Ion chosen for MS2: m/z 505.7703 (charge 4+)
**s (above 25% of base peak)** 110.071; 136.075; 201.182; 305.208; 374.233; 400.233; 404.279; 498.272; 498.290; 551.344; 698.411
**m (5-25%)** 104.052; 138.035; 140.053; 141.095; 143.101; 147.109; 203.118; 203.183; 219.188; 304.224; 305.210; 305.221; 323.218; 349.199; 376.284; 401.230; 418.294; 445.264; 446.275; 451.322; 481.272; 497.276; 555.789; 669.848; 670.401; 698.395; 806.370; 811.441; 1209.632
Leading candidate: [+304.2054]-VFMEVDTDRDGK[+304.2054], almost certain, 99%
Elemental formula: C73[13C]14H142N22[15N]2O28S
Calculated monoisotopic mass: 2019.0556 Da
Mass error: -1.8 ppm
Cleavages seen: 7 of 11
Order not fixed by the main ion series: T7-G11
What each peak is: 104.052 (M immonium), 305.210 (whole tag), 376.284 (a1), 404.279 (b1), 451.322 (y1), 498.272 (y6^2), 551.344 (b2), 555.789 (y7^2), 669.848 (y9^2), 811.441 (b4), 1209.632 (y8)

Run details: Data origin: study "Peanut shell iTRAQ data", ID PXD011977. The sample was taken from Arachis hypogaea. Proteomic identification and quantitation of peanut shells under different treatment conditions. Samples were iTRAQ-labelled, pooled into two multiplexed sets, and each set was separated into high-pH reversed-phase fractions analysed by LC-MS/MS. iTRAQ-labelled peptides pooled, fractionated by high-pH (pH 9.8) reversed-phase HPLC on a Prominence system, fractions analysed on a TripleTOF 5600. Recorded for this sample: run type: fraction series; material: shell; extract: high-pH reversed-phase peptide fraction; itraq channels: mixed treatment conditions. Peptides were produced with trypsin as the protease. MS used: TripleTOF 5600.